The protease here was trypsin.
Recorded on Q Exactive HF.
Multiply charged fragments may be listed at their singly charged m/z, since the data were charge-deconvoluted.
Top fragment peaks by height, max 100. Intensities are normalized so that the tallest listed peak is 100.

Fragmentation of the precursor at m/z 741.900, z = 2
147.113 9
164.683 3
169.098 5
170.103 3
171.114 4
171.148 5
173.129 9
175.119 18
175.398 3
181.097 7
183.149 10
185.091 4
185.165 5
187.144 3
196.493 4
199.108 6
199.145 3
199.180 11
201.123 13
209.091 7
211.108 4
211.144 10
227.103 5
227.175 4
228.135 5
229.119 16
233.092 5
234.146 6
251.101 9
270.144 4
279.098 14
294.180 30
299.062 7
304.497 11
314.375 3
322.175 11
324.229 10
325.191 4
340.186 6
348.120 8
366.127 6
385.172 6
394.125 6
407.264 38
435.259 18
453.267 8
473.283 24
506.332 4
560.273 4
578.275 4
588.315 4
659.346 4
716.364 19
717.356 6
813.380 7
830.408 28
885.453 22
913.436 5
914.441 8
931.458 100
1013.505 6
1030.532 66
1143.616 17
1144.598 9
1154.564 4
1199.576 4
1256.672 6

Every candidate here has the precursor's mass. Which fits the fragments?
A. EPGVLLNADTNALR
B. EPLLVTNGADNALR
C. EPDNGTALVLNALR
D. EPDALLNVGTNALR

Pick B, EPLLVTNGADNALR. The matched b and y ions number 4 for A, 12 for B, 4 for C and 4 for D.

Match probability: 0.99
Peak identities: int VT-CO 173.129, y1 175.119, int PL-CO 183.149, a2 199.108, int LL-CO 199.180, int VT 201.123, b2-H2O 209.091, int PL 211.144, b2 227.103, int LL 227.175, b3-H2O 322.175, int PLL 324.229, b3 340.186, b4-H2O 435.259, b4 453.267, y4 473.283, y5 588.315, y6 659.346, y7 716.364, y8-NH3 813.380, y8 830.408, y9-H2O 913.436, y9-NH3 914.441, y9 931.458, y10-NH3 1013.505, y10 1030.532, y11 1143.616